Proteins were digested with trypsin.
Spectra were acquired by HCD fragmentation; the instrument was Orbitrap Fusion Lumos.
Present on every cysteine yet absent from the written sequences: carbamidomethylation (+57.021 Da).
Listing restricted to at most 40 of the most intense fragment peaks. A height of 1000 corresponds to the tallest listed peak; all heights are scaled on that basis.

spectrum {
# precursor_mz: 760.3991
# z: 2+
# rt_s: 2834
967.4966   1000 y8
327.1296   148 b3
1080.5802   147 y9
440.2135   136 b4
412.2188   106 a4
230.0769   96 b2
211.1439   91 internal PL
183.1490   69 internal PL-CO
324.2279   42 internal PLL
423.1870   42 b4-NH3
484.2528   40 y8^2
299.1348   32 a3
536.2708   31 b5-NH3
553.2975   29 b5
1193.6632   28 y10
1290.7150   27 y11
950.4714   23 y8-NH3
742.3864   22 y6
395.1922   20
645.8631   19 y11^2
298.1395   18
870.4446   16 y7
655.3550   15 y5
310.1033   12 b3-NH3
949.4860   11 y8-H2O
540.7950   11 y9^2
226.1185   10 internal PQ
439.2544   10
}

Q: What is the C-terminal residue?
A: Arginine, written R.

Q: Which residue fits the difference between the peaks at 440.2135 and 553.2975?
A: The gap comes to 113.0840. The residue that fits is leucine or isoleucine (L/I), residue mass 113.0841.

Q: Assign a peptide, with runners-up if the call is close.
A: DNPLLPQSGYLFR, probability 99%

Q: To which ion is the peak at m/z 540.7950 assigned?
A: m/z 540.7950 is assigned as y9^2, that is, the last 9 residues (LPQSGYLFR), charge 2+.

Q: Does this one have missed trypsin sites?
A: None were missed.